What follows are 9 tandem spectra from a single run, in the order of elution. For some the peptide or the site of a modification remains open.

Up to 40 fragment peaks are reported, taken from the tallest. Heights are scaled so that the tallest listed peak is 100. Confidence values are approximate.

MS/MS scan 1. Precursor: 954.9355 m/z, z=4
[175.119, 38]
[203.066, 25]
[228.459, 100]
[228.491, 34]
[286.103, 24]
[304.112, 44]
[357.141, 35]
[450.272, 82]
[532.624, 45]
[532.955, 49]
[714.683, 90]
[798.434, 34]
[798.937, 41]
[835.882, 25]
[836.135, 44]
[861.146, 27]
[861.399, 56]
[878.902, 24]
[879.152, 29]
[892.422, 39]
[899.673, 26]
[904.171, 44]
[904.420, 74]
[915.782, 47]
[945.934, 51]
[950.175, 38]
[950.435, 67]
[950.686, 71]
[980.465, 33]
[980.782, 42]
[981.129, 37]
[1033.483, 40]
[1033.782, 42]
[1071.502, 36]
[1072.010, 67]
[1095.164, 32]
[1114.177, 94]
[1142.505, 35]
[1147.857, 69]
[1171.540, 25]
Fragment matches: 175.12 -> y1 +R | 450.27 -> y7++ | 798.43 -> y13++ | 532.62 -> y13+++ | 1071.50 -> y19++ | 714.68 -> y19+++ | 915.78 -> y25+++ | 980.47 -> y27+++ +GH | 1095.16 -> y31+++ | 1114.18 -> y32+++ +G | 1147.86 -> y33+++ +T | 878.90 -> y34++++ +A | 904.17 -> y35++++ +T | 203.07 -> b2 +SD | 304.11 -> b3 +T | 1171.54 -> b35+++ | 286.10 -> b3-H2O | 357.14 -> b4-H2O | 950.18 -> prec-H2O++++ | 950.44 -> prec-NH3++++ | 532.96 -> y13+++ iso1 | 798.94 -> y13++ iso1 | 879.15 -> y34++++ iso1 | 904.42 -> y35++++ iso1 | 950.69 -> prec-NH3++++ iso1 | 1072.01 -> y19++ iso1
Best hit: SDTATGGESAGHATSSQEPSGCSDQRPAEDLNIRVER selected as M+1
Posterior probability: 0.90

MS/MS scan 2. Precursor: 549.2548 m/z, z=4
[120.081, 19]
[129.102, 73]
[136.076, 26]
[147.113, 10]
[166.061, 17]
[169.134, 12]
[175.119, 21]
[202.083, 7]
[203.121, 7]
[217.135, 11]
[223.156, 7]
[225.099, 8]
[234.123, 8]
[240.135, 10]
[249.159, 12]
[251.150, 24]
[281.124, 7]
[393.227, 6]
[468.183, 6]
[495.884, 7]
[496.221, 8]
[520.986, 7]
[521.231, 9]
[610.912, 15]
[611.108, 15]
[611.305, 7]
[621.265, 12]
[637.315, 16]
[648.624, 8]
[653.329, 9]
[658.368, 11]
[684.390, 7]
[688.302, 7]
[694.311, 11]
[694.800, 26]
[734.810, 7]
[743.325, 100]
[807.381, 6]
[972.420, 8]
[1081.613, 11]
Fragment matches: 175.12 -> y1 +R | 393.23 -> y3 +AF | 621.27 -> y10++ | 694.80 -> y11++ +F | 743.33 -> y12++ +P | 495.88 -> y12+++ | 807.38 -> y13++ +K | 648.62 -> y16+++ +SNE | 694.31 -> y17+++ +H | 520.99 -> y17++++ | 251.15 -> b2 +IH | 734.81 -> y12-NH3++ | 223.16 -> a2 | 202.08 -> internal SN | 225.10 -> internal HS | 468.18 -> internal HSNE | 120.08 -> F immonium | 496.22 -> y12+++ iso1
Best hit: IHSNEKPFVCRE(-h2o)CEM(ox)AFR
Posterior probability: 0.20
Also possible: IHSNEKPFVCRECE(-h2o)M(ox)AFR, probability 0.20

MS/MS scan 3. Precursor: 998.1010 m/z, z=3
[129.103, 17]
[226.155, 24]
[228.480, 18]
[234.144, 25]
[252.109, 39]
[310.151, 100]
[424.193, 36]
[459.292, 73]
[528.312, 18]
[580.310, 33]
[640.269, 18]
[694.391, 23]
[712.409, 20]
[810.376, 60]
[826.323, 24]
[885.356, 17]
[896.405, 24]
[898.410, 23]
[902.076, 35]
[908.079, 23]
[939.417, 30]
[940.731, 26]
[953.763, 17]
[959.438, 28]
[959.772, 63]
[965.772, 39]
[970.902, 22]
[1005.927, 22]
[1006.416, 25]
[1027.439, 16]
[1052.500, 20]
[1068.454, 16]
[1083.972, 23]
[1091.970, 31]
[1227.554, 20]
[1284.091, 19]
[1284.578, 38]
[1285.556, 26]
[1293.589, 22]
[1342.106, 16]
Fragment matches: 234.14 -> y2 +SK | 459.29 -> y4 +PK | 810.38 -> y7 +PSS(ph) | 1052.50 -> y9 +LE | 1083.97 -> y18++ | 940.73 -> y24+++ | 310.15 -> b3 +TAH | 424.19 -> b4 +N | 640.27 -> b6 +SE | 826.32 -> b8 +AD | 939.42 -> b9 +L | 1068.45 -> b10 +E | 970.90 -> b17++ | 1027.44 -> b18++ +L | 1091.97 -> b19++ +E | 129.10 -> y1-H2O | 528.31 -> y5-H3PO4 | 226.16 -> internal PK | 252.11 -> internal HN
Best hit: TAHNSEADLEESFNEHELEPSS(ph)PKSK
Posterior probability: 0.95

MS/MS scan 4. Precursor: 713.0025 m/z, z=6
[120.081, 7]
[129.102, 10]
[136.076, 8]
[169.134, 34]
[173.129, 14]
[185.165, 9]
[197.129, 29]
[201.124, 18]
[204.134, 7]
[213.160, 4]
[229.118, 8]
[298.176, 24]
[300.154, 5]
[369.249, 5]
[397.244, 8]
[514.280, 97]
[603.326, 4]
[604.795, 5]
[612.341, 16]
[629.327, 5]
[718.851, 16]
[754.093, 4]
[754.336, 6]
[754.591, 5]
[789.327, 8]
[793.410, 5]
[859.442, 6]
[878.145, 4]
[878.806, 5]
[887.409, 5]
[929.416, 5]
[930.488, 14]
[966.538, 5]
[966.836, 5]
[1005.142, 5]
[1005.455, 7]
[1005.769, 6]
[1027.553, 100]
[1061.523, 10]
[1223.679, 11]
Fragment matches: 204.13 -> y2 +GK | 603.33 -> y5 +HYV | 859.44 -> y7 +QQ | 930.49 -> y8 +A | 1061.52 -> y9 +M | 629.33 -> y11++ +PV | 229.12 -> b2 +VE | 300.15 -> b3 +A | 604.80 -> b10++ | 718.85 -> b12++ +ID | 129.10 -> y1-H2O | 1005.46 -> b17-NH3++ | 201.12 -> a2 | 120.08 -> F immonium | 136.08 -> Y immonium
Best hit: VEALHQNREMIDPDKFCSLCHATFN(deam)DPVMAQQHYVGK
Posterior probability: 0.65
Also possible: VEALHQNREMIDPDKFCSLCHATFNDPVMAQQHYVGK selected as M+1, probability 0.25

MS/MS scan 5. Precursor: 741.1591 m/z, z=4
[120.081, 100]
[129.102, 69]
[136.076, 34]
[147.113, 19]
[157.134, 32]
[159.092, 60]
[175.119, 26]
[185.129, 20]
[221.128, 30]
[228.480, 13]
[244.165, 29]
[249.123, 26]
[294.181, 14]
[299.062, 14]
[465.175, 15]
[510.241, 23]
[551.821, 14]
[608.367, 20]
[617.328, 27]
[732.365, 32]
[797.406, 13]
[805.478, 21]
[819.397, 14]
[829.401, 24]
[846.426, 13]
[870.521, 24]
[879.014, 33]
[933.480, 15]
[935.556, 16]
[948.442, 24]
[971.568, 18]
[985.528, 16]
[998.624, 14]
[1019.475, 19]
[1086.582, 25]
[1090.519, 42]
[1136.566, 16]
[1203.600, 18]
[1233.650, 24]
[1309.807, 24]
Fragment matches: 175.12 -> y1 +R | 870.52 -> y7 | 998.62 -> y8 +K | 1309.81 -> y11 +PTI | 805.48 -> y14++ +GDK | 879.01 -> y15++ +F | 935.56 -> y16++ +L | 732.37 -> b6 | 819.40 -> b7 +S | 948.44 -> b8 +E | 1019.48 -> b9 +A | 510.24 -> b9++ | 1090.52 -> b10 +A | 1203.60 -> b11 +L | 157.13 -> internal AL-CO | 185.13 -> internal AL | 120.08 -> F immonium
Best hit: RFPTTESEAALFGDKPTIKQPMLILR selected as M+2
Posterior probability: 0.90

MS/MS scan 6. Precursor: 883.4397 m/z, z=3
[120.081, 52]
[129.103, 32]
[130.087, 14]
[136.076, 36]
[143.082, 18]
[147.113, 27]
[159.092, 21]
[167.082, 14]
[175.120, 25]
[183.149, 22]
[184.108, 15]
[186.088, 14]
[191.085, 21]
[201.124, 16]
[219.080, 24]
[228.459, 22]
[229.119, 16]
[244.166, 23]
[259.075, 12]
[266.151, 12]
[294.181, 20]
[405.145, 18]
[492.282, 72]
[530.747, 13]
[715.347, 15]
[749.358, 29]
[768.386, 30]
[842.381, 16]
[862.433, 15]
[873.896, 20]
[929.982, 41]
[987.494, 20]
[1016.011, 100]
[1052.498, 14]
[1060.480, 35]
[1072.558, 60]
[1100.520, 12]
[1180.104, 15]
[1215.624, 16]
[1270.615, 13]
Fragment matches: 175.12 -> y1 +R | 929.98 -> y18++ | 987.49 -> y19++ +D | 1016.01 -> y20++ +G | 1072.56 -> y21++ +L | 219.08 -> b2 +SM | 405.15 -> b4 +AD | 191.09 -> a2
Best hit: SMADVLGDGGNSSLTISEGPIVSERR selected as M+1
Posterior probability: 0.90

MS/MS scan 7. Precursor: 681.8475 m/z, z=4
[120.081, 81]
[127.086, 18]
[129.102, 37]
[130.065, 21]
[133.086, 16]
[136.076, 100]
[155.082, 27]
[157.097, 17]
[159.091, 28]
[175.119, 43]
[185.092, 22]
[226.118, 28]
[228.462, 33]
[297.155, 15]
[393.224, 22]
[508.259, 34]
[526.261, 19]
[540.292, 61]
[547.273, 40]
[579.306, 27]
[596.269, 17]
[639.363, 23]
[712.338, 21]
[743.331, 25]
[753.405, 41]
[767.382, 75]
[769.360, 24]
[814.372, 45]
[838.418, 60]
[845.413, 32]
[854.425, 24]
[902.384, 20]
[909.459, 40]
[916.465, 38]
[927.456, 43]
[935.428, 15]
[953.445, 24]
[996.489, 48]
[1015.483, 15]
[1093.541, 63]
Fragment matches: 175.12 -> y1 +R | 393.22 -> y3 +FA | 540.29 -> y4 +F | 639.36 -> y5 +V | 753.41 -> y6 +N | 916.47 -> y7 +Y | 854.43 -> b14++ | 845.41 -> b14-H2O++ | 508.26 -> internal NVFF | 120.08 -> F immonium | 136.08 -> Y immonium
Best hit: FQLHHLKLSEDEETVYNVFFAR selected as M+2
Posterior probability: 0.90

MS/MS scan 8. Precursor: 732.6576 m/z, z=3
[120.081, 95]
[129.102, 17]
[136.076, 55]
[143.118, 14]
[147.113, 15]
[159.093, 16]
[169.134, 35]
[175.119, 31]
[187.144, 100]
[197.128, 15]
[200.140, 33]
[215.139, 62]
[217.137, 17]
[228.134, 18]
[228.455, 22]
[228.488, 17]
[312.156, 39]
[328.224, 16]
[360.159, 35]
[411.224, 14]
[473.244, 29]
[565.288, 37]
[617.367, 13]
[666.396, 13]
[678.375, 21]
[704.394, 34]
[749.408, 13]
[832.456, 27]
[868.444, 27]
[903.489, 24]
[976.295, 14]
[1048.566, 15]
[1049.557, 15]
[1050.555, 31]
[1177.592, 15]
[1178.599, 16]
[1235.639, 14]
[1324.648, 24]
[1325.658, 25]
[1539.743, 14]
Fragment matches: 175.12 -> y1 +R | 617.37 -> y5 | 704.39 -> y6 +S | 832.46 -> y7 +Q | 903.49 -> y8 +A | 1050.56 -> y9 +F | 976.30 -> b8 | 120.08 -> F immonium | 136.08 -> Y immonium
Best hit: M(ox)YACQYCD(-h2o)AVFAQSIELSR
Posterior probability: 0.35

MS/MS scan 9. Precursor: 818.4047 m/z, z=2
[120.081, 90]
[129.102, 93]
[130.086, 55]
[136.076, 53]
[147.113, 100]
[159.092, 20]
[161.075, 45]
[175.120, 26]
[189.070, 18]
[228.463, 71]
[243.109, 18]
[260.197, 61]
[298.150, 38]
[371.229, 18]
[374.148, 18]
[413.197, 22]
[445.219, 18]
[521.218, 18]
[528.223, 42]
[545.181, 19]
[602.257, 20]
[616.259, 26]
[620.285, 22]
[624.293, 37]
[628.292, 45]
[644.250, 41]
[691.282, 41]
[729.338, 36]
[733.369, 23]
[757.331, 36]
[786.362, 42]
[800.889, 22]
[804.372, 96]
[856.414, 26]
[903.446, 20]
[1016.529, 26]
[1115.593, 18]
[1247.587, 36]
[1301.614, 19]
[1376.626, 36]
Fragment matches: 147.11 -> y1 +K | 260.20 -> y2 +I | 413.20 -> y3 +E(al) | 528.22 -> y4 +D | 691.28 -> y5 +Y | 804.37 -> y6 +L | 903.45 -> y7 +V | 1016.53 -> y8 +L | 1115.59 -> y9 +V | 189.07 -> b2 +GM | 374.15 -> b5 +GGA | 521.22 -> b6 +F | 620.29 -> b7 +V | 733.37 -> b8 +L | 1376.63 -> b13 | 129.10 -> y1-H2O | 130.09 -> y1-NH3 | 786.36 -> y6-H2O | 161.08 -> a2 | 545.18 -> internal LYDE(al) | 120.08 -> F immonium | 136.08 -> Y immonium
Best hit: GMGGAFVLVLYDEIK with an aluminium ion in place of three protons (+23.958 Da); the site is not settled
Posterior probability: 0.45
Also possible: GMGGAFVLVLYDELK plus an aluminium ion in place of three protons (+23.958 Da), site not determined, probability 0.45

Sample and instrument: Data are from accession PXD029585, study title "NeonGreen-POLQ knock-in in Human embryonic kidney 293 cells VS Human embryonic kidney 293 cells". The origin of the sample is Homo sapiens. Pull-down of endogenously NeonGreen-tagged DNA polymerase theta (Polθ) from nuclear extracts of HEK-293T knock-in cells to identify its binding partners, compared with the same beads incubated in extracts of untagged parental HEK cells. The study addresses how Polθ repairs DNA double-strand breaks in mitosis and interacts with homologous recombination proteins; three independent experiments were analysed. Peptides were produced with trypsin as the protease. Run on Orbitrap Exploris 480, fragmented with HCD.